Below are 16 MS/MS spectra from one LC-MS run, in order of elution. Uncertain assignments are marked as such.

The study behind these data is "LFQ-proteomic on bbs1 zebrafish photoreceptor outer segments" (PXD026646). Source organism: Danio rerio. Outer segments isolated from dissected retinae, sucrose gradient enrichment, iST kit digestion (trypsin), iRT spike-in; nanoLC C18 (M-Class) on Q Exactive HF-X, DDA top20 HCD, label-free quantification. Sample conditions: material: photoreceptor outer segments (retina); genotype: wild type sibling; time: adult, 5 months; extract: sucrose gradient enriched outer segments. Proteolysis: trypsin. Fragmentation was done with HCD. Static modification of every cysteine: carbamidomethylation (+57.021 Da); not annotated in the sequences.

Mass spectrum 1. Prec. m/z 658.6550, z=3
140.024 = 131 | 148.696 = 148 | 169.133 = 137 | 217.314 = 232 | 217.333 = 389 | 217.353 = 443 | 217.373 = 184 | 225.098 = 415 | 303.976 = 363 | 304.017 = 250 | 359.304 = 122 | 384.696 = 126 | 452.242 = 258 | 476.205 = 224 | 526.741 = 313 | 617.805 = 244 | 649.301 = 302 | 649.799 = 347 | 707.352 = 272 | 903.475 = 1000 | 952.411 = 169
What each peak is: y7 = 707.352, y9 = 903.475, y9^2 = 452.242, b2 = 225.098, b9-NH3 = 952.411, b9-H2O^2 = 476.205, b10-H2O^2 = 526.741
First choice: SHPETTSQTTPVSSSTPTK with an M+1 precursor
Confidence: about even

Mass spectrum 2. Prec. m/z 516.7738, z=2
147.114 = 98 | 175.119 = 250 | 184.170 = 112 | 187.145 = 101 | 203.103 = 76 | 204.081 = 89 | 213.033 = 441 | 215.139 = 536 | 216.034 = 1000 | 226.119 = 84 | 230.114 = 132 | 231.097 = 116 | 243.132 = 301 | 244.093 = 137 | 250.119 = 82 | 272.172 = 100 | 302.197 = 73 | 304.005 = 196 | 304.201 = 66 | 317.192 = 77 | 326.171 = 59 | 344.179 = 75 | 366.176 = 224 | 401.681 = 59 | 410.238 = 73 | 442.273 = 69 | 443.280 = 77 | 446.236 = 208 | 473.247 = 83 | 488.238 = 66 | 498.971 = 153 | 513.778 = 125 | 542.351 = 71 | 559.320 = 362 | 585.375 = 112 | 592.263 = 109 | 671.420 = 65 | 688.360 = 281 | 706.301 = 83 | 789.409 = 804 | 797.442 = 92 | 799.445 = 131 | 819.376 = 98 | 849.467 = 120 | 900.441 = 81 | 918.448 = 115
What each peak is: y1 = 175.119, y3 = 317.192, y4 = 446.236, y5 = 559.320, y6 = 688.360, y7 = 789.409, y8 = 918.448, b2 = 243.132, b3 = 344.179, y8-H2O = 900.441, b3-H2O = 326.171, a2 = 215.139, ET-CO internal = 203.103, ET internal = 231.097
First choice: LETELEAAR with an M+1 precursor
Confidence: almost certain
Modified residues: none | Explained intensity: 42% | Protein: Non-POU domain-containing octamer-binding protein isoform X1 (nono, A0AC58JHG1)

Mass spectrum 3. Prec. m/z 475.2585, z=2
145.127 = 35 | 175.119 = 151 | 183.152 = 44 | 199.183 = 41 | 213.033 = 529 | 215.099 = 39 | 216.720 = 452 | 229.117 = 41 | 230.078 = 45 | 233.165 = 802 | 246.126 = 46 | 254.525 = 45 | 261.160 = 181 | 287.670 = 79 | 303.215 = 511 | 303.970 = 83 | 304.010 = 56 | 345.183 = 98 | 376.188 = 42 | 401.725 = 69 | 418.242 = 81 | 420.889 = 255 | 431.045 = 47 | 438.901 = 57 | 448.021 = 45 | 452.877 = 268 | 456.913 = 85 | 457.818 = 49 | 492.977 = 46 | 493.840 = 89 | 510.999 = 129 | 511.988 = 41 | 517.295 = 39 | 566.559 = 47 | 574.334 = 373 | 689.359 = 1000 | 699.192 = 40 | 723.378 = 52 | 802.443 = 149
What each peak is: y1 = 175.119, y2 = 303.215, y3 = 418.242, y5 = 574.334, y5^2 = 287.670, y6 = 689.359, y6^2 = 345.183, y7 = 802.443, y7^2 = 401.725, b2 = 261.160, b3 = 376.188, a2 = 233.165, LD internal = 229.117
First choice: FLDGVDKR
Confidence: almost certain
Modified residues: none | Precursor error: -0.5 ppm | Explained intensity: 57% | Protein: ADP/ATP translocase (slc25a5, Q8JHI0)

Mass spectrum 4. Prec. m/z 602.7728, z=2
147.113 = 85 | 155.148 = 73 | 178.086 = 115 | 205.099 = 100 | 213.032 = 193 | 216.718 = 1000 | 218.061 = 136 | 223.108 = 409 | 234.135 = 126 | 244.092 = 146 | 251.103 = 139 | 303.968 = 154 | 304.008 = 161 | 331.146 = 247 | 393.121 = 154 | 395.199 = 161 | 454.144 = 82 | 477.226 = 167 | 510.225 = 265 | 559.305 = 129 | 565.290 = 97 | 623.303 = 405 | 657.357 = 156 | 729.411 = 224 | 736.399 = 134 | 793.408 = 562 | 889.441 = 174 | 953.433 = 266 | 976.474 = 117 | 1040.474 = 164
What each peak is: y1 = 147.113, y3 = 395.199, y4 = 510.225, y5 = 623.303, y6 = 736.399, y7 = 793.408, y8 = 953.433, y8^2 = 477.226, y9 = 1040.474, b2 = 251.103, y5-CH4SO = 559.305, y7-CH4SO = 729.411, y8-CH4SO = 889.441, y9-CH4SO = 976.474, b3-H2O = 393.121, a2 = 223.108, CG internal = 218.061, CGL internal = 331.146
First choice: YSCGLLDM[Oxidation]TK with an M+1 precursor
Confidence: almost certain
Modified residues: oxidation on M8 | Explained intensity: 62% | Protein: Phosphodiesterase (pde6c, Q6P4P8)

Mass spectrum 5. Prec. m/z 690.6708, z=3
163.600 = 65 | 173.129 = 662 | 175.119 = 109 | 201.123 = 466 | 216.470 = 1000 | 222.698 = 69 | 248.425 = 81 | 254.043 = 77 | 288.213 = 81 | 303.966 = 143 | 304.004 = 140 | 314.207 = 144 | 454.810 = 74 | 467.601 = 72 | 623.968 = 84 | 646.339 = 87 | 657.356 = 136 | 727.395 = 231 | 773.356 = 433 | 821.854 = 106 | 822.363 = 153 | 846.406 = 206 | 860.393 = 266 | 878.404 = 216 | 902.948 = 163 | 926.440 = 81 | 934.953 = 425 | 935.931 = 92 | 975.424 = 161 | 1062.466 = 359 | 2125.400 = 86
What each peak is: y1 = 175.119, y14^2 = 821.854, y15^2 = 878.404, y16^2 = 934.953, b2 = 201.123, b3 = 314.207, y15-CH4SO^2 = 846.406, y16-CH4SO^2 = 902.948, a2 = 173.129, y14^2 isotope = 822.363
First choice: TVILSTHHM[Oxidation]DEADLLSDR with an M+1 precursor
Confidence: about even

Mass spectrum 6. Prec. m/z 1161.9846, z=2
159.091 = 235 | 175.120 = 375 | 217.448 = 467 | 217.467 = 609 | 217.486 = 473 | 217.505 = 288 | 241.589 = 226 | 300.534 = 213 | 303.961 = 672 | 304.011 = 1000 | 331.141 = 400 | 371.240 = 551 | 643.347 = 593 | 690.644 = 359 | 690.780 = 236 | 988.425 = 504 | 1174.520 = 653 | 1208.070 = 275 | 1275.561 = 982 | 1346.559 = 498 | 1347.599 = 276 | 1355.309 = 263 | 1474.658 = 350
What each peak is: y1 = 175.120, y3 = 371.240, y6 = 643.347, y9 = 988.425, y10 = 1174.520, y11 = 1275.561, y13 = 1474.658, b3 = 331.141, immonium W = 159.091
First choice: SGWEDDGTQATWDDDGSQPVR with an M+1 precursor
Confidence: highly likely
Modified residues: none | Explained intensity: 44% | Protein: Myc box-dependent-interacting protein 1 (bin1a, A0A8M3B2G2)

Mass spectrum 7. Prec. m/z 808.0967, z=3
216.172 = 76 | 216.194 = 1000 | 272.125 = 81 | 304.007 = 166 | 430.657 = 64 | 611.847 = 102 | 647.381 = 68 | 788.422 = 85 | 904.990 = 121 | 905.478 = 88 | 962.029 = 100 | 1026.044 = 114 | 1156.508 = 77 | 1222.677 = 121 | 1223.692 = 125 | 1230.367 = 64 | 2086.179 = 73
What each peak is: y11 = 1222.677, y11^2 = 611.847, y17^2 = 904.990, y19^2 = 1026.044, b3 = 272.125, y15-H2O^2 = 788.422
First choice: VDGVELSQQTAAPQAHTSVITIR with an M+1 precursor
Confidence: about even

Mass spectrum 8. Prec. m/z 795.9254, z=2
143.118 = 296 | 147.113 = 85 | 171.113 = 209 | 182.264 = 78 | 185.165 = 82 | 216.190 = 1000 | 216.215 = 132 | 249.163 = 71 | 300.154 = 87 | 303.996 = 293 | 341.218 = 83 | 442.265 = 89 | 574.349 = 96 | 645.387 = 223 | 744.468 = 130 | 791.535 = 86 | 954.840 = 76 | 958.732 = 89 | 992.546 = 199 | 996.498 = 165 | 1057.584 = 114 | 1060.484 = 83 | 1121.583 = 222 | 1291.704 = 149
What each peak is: y1 = 147.113, y6 = 574.349, y7 = 645.387, y8 = 744.468, y10 = 992.546, y11 = 1121.583, y13 = 1291.704, b2 = 171.113, b3 = 300.154, y11-CH4SO = 1057.584, a2 = 143.118, AGLV internal = 341.218
First choice: AVEGLETM[Oxidation]VASAGLVK
Confidence: almost certain
Modified residues: oxidation on M8 | Precursor error: +1.8 ppm | Explained intensity: 46% | Protein: Gamma1b-synuclein (sncga, Q568R9)

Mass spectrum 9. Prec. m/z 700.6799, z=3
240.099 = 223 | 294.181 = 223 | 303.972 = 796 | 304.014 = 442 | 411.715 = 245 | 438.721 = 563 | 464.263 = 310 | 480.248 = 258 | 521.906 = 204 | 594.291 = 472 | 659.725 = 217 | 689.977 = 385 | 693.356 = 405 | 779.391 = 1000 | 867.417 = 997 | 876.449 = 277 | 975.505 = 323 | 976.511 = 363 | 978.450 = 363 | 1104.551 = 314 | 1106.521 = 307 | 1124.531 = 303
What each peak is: y2 = 294.181, y4 = 480.248, y5 = 594.291, y6 = 693.356, y8 = 867.417, y10 = 1124.531, b4 = 464.263, b6 = 779.391, b7 = 876.449, b7^2 = 438.721, b8 = 975.505, b9 = 1104.551, y9-NH3 = 978.450, y10-H2O = 1106.521, b8 isotope = 976.511
First choice: VNIHWEPVEQSSVNGEFK with an M+1 precursor
Confidence: almost certain
Modified residues: none | Explained intensity: 72% | Protein: Neural cell adhesion molecule L1 (nfasca, A0AB32U331)

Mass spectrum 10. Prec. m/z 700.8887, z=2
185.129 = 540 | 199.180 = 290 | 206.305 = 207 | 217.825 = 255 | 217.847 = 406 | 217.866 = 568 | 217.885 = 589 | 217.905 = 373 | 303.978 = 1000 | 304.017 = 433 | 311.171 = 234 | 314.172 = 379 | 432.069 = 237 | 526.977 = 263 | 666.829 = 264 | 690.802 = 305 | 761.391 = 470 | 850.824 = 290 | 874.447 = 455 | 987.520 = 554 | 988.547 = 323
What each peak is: y8 = 874.447, y9 = 987.520, b2 = 185.129, b3 = 314.172
First choice: LAEVLSATEELPK with an M+1 precursor
Confidence: highly likely
Modified residues: none | Explained intensity: 23% | Protein: Interphotoreceptor matrix proteoglycan 2 (impg2b, A0A8M3B5Q4)

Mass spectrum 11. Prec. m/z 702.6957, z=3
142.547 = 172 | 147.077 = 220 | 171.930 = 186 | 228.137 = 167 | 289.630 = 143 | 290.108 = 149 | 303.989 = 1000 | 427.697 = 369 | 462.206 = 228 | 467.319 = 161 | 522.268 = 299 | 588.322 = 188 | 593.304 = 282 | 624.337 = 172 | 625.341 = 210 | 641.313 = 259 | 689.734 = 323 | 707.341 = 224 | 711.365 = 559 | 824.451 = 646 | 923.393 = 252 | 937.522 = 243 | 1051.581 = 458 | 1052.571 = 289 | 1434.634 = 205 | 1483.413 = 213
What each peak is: y6 = 624.337, y7 = 711.365, y8 = 824.451, y9 = 937.522, y10 = 1051.581, b5 = 522.268, b6 = 593.304, b7 = 707.341, b8^2 = 427.697, b12^2 = 641.313, b9-H2O = 923.393, b9-H2O^2 = 462.206, y6 isotope = 625.341
First choice: HAAEIANM[Oxidation]SLNILSSVGSFK with an M+1 precursor
Confidence: highly likely
Modified residues: oxidation on M8 | Explained intensity: 55% | Protein: Retinal guanylyl cyclase 2 isoform X1 (gucy2f, A0AC58H9Z6)

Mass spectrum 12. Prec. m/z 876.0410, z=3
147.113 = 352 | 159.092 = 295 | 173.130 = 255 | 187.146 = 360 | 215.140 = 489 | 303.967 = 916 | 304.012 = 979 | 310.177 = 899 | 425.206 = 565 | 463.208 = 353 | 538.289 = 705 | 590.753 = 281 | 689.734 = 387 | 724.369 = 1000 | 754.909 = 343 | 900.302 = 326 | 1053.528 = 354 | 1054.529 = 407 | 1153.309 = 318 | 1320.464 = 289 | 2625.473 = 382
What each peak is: y1 = 147.113, y2 = 310.177, y3 = 425.206, y4 = 538.289, y5 = 724.369, y8 = 1053.528, a2 = 173.130, TL-CO internal = 187.146, TL internal = 215.140, immonium W = 159.092, y8 isotope = 1054.529
First choice: VTLDDSFM[Oxidation]ENCDEDTLWLDYK with an M+1 precursor
Confidence: highly likely
Modified residues: oxidation on M8 | Explained intensity: 55% | Protein: Pyruvate kinase PKM isoform X1 (pkma, A0AC58HSQ6)

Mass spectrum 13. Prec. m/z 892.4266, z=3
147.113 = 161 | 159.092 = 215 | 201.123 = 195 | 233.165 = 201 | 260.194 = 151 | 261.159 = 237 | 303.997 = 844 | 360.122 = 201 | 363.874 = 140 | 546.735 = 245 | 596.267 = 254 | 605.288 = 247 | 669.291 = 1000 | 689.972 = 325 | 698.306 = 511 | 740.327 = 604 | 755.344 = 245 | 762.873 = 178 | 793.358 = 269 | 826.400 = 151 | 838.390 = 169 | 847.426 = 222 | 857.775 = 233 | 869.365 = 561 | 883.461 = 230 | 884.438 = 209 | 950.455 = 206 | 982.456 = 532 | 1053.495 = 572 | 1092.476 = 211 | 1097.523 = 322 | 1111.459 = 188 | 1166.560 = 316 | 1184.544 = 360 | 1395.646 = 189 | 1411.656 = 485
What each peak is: y1 = 147.113, y5 = 669.291, y6 = 740.327, y7 = 869.365, y8 = 982.456, y9 = 1053.495, y10 = 1166.560, b7 = 793.358, b13^2 = 698.306, b10-H2O = 1092.476, b10-H2O^2 = 546.735, b11-H2O^2 = 596.267, b16-NH3^2 = 838.390, VT internal = 201.123, PM[Oxidation]D internal = 360.122
First choice: EHSNEPVTESVADLLALEAPM[Oxidation]DYK with an M+1 precursor
Confidence: highly likely
Modified residues: oxidation on M21 | Explained intensity: 51% | Protein: Transporter (slc6a17, X1WEE1)

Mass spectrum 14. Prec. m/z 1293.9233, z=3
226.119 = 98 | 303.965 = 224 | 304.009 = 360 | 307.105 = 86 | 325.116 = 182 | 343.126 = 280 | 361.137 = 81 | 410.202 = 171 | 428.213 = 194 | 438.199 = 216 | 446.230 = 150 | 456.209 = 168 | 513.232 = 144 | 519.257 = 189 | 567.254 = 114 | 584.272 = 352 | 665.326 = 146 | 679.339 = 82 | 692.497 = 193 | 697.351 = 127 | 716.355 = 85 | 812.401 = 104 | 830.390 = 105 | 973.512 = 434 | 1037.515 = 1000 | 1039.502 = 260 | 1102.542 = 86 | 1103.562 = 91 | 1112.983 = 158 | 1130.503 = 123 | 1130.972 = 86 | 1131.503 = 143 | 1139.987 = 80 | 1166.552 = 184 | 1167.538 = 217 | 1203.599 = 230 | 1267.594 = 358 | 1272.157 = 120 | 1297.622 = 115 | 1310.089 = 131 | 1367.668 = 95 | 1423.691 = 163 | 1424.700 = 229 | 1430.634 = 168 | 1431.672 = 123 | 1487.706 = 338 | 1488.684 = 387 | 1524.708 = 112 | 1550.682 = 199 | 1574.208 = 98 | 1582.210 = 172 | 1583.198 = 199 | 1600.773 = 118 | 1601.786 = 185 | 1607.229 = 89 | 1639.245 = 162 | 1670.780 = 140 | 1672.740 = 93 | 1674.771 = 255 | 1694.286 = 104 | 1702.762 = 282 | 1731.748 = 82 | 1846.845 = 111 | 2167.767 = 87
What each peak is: y5 = 665.326, y6 = 812.401, y8 = 1037.515, y8^2 = 519.257, y9 = 1166.552, y10 = 1267.594, y11 = 1430.634, y12 = 1487.706, y13 = 1600.773, y15 = 1846.845, y21^2 = 1310.089, y25^2 = 1524.708, y26^2 = 1582.210, y29^2 = 1702.762, b4 = 361.137, b9 = 830.390, b29^2 = 1607.229, y8-CH4SO = 973.512, y10-CH4SO = 1203.599, y12-CH4SO = 1423.691, y29-CH4SO^2 = 1670.780, b4-H2O = 343.126, b5-H2O = 456.209, b6-H2O = 513.232, b7-H2O = 584.272, b8-H2O = 697.351, b21-H2O^2 = 1130.503, b21-NH3^2 = 1130.972, PQ internal = 226.119, y12-CH4SO isotope = 1424.700, y13 isotope = 1601.786
First choice: EGSSIGAIDSNLDWSHNFTN[Deamidated]MLGYTEPQFTELM[Oxidation]R with an M+2 precursor
Confidence: more likely than not
Alternative assignments: EGSSIGAIDSNLDWSHN[Deamidated]FTNMLGYTEPQFTELM[Oxidation]R with an M+2 precursor - less likely
Protein: Citrate synthase, mitochondrial (cs, Q7ZVY5)

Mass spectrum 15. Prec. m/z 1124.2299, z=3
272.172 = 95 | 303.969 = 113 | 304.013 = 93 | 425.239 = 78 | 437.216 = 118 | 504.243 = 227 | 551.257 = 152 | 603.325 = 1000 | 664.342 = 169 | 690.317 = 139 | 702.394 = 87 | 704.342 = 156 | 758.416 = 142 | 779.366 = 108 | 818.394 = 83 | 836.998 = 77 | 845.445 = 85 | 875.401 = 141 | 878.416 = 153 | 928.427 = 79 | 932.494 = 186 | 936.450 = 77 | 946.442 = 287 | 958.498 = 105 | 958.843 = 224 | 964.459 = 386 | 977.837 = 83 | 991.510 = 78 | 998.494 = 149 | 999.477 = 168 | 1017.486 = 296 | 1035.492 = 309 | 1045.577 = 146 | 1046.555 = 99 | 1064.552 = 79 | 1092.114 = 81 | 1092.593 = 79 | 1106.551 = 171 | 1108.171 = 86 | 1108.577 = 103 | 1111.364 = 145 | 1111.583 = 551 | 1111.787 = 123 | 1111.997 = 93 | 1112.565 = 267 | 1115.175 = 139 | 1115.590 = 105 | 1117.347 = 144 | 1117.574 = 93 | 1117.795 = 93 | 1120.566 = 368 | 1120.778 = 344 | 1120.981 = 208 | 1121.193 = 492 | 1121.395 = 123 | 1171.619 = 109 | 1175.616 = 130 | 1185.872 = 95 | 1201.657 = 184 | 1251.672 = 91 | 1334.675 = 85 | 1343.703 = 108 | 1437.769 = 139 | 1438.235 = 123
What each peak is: y2 = 272.172, y5 = 603.325, y6 = 702.394, b9 = 998.494, b10 = 1111.583
First choice: NVRDDLVADIPVVEVVSDEETDAANVPFSPR with an M+3 precursor
Confidence: about even

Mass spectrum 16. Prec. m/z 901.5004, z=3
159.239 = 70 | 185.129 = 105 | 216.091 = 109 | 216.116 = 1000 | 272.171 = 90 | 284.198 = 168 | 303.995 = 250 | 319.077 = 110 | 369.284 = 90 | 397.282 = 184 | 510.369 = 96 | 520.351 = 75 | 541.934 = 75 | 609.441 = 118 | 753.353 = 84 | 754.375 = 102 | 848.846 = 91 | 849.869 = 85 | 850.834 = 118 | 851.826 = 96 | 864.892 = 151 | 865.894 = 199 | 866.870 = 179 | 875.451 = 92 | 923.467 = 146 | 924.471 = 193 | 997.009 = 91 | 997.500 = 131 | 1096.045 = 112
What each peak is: y7 = 924.471, b2 = 185.129, b3 = 284.198, b4 = 397.282, y19-NH3^2 = 1096.045, a4 = 369.284
First choice: LAVLPSLHTITLHGNPIVSERDYR with an M+1 precursor
Confidence: about even